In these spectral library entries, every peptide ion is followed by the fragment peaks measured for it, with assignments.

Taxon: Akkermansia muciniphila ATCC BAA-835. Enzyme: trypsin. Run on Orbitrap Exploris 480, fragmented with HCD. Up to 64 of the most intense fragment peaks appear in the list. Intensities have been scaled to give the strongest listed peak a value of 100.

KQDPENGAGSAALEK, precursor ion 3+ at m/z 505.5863
101.071	5	imm. Q
102.055	5	imm. E
110.071	13	?
129.102	82	y_1-H2O
130.086	35	y_1-NH3
136.076	19	?
145.061	5	?
147.113	67	y_1
173.056	9	?
173.093	5	?
175.119	15	?
197.105	7	?
200.139	8	?
218.150	36	?
244.093	6	?
258.145	5	y_2-H2O
276.156	8	y_2
286.150	7	?
289.186	11	?
347.191	9	?
372.185	13	b_3
385.177	7	b_7 2+
389.240	8	y_3
396.706	9	?
398.180	7	?
399.727	12	?
447.758	7	?
456.258	7	?
460.279	10	y_4
488.228	12	?
491.793	22	?
496.274	9	?
496.769	10	?
531.314	14	y_5
557.303	8	?
558.306	13	?
598.282	18	b_5
603.385	8	?
618.344	10	y_6
643.831	9	?
670.351	34	?
675.367	53	y_7
683.344	5	?
692.372	6	?
693.377	9	?
700.371	6	?
720.365	18	?
721.370	46	?
746.408	6	y_8
752.319	8	b_7-NH3
763.407	8	?
764.411	28	?
766.446	14	?
769.345	17	b_7
791.404	26	?
792.407	100	?
796.426	9	?
803.427	7	y_9
834.445	9	?
835.451	39	?
862.446	14	?
863.445	91	?
880.474	8	?
881.458	14	?
Reliability: confident, 99%

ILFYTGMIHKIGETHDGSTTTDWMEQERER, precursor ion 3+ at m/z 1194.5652
120.081	14	imm. F
132.758	13	?
132.772	29	?
132.780	10	?
132.794	21	?
132.809	36	?
132.832	14	?
132.847	29	?
175.119	20	y_1
199.180	39	a_2
227.175	54	b_2
374.244	34	b_3
460.264	11	y_3
582.266	74	y_8 2+
717.370	10	y_5
826.414	13	b_7
863.379	79	y_14 2+
982.447	11	?
1016.132	25	?
1016.429	19	?
1016.795	11	?
1039.956	12	y_17 2+
1040.448	20	?
1070.158	10	y_27 3+
1070.490	26	y_27 3+ isotope
1076.573	10	b_9
1081.591	9	?
1113.506	9	?
1119.183	19	y_28 3+
1119.511	100	?
1132.983	31	y_19 2+
1133.474	47	y_19 2+ isotope
1156.870	8	y_29 3+
1157.203	39	?
1163.527	19	y_8
1166.680	47	?
1180.221	11	?
1182.894	9	?
1186.573	20	?
1187.106	9	?
1188.894	67	precursor-NH3 3+
1189.955	59	?
1190.517	34	?
1204.661	10	b_10
1205.654	13	b_10 isotope
1210.565	12	?
1253.573	21	y_21 2+
1254.067	45	y_21 2+ isotope
1313.599	9	y_22-NH3 2+
1318.737	8	?
1322.103	34	y_22 2+
1322.601	79	y_22 2+ isotope
1378.642	15	y_23 2+
1379.146	33	y_23 2+ isotope
1444.706	12	?
1445.176	9	?
1472.671	17	y_25 2+
1473.174	42	y_25 2+ isotope
1523.198	17	y_26 2+
1523.701	45	y_26 2+ isotope
1605.230	28	?
1678.764	27	?
1725.751	10	y_14
1857.957	8	?
Reliability: confident, 99%

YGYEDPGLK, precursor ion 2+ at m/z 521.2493
102.055	2	imm. E
119.049	3	?
129.102	26	y_1-H2O
130.086	3	y_1-NH3
136.075	100	imm. Y
147.044	2	?
147.112	6	y_1
148.075	3	?
155.081	3	internal-PG
169.133	3	?
171.149	11	?
175.119	7	?
193.097	10	a_2
197.128	2	?
199.144	9	?
218.149	2	?
221.092	12	b_2
240.134	3	?
242.185	3	y_2-H2O
260.197	3	y_2
265.118	2	internal-YE-CO
268.166	5	internal-PGL
293.112	2	internal-YE
317.217	3	y_3
323.207	2	?
384.154	2	b_3
386.240	9	?
392.744	3	?
396.260	2	y_4-H2O
401.258	37	?
408.140	3	internal-YED
414.271	71	y_4
465.169	2	?
465.306	5	?
470.764	2	?
529.298	7	y_5
543.290	2	?
575.321	2	?
583.341	2	?
613.367	7	?
627.398	4	?
631.353	3	?
631.867	10	?
640.330	3	y_6-H2O
645.405	3	?
658.340	11	y_6
675.296	4	?
681.419	2	?
713.433	2	?
732.318	4	?
740.435	2	?
741.448	2	?
744.399	5	?
783.477	4	?
784.482	9	?
801.511	14	?
821.402	15	y_7
843.471	3	?
868.577	3	?
876.496	2	?
877.502	4	?
878.425	39	y_8
912.519	3	?
940.528	2	?
Reliability: confident, 99%

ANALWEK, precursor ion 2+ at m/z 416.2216
104.053	18	?
129.102	50	y_1-H2O
130.066	8	?
130.086	19	y_1-NH3
136.076	14	?
141.066	30	?
141.102	10	?
147.113	39	y_1
158.092	17	a_2
159.092	28	imm. W
169.061	35	b_2-NH3
173.128	50	?
175.119	36	?
186.087	65	b_2
187.088	9	?
201.123	42	?
204.134	7	?
212.103	19	?
216.135	8	?
218.150	6	?
240.098	12	b_3-NH3
242.150	5	?
254.150	5	?
257.124	17	b_3
258.145	20	y_2-H2O
272.174	10	internal-LW-CO
276.155	31	y_2
286.152	6	?
288.114	9	?
299.103	5	?
299.171	5	internal-NAL
300.171	8	internal-LW
316.129	19	internal-WE
325.187	55	?
353.181	6	b_4-NH3
363.677	9	?
371.208	7	internal-ALW
399.235	8	?
407.710	6	precursor-NH3 2+
423.753	6	?
432.257	10	?
445.206	7	y_3-NH3
462.234	100	y_3
474.278	12	?
500.243	9	?
503.292	9	?
509.311	9	?
516.326	35	?
524.782	27	?
531.324	18	?
542.340	6	?
555.324	13	?
575.318	41	y_4
602.375	13	?
632.373	31	?
646.355	93	y_5
688.397	6	?
715.457	5	?
717.406	11	?
718.400	11	?
743.373	25	y_6-NH3
760.398	32	y_6
801.480	6	?
802.484	11	?
Reliability: confident, 99%